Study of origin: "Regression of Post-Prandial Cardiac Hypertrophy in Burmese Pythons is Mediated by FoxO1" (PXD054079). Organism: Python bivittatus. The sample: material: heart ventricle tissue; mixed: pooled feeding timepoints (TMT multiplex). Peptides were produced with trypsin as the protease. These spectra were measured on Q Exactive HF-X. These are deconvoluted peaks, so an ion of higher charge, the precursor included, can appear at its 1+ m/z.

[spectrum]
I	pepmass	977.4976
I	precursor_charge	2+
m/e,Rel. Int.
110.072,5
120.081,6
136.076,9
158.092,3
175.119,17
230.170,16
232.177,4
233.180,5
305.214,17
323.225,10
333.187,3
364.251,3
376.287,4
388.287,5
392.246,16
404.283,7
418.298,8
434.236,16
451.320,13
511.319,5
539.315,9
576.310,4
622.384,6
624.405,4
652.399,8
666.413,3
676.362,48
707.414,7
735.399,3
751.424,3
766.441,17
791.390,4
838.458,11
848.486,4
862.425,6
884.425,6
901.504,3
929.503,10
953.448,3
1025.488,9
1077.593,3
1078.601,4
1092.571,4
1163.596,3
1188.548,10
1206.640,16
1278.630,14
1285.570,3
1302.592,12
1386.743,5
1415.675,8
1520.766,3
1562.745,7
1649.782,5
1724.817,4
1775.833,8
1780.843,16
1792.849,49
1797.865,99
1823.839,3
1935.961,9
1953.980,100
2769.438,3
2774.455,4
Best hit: [+304.2071]-SFLNYYADLETSAR (confidence 0.99)
Theoretical neutral mass: 1952.9804 Da | Precursor mass error: +0.1 ppm | Intensity explained: 51% | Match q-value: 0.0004 | Neutral mass: 1952.981 Da
Fragment assignments:
- y1, 175.119
- y3, 333.187
- y4, 434.236
- y6, 676.362
- y7, 791.390
- y8, 862.425
- y9, 1025.488
- y10, 1188.548
- y11, 1302.592
- y12, 1415.675
- y13, 1562.745
- b1, 392.246
- b2, 539.315
- b3, 652.399
- b4, 766.441
- b5, 929.503
- b6, 1092.571
- b7, 1163.596
- b8, 1278.630
- b10, 1520.766
- y1-17, 158.092
- y11-17, 1285.570
- a1, 364.251
- a2, 511.319
- a3, 624.405
- a5, 901.504
- precursor, 1953.980
- Imm-F, 120.081
- Imm-Y, 136.076
- whole tag, 305.214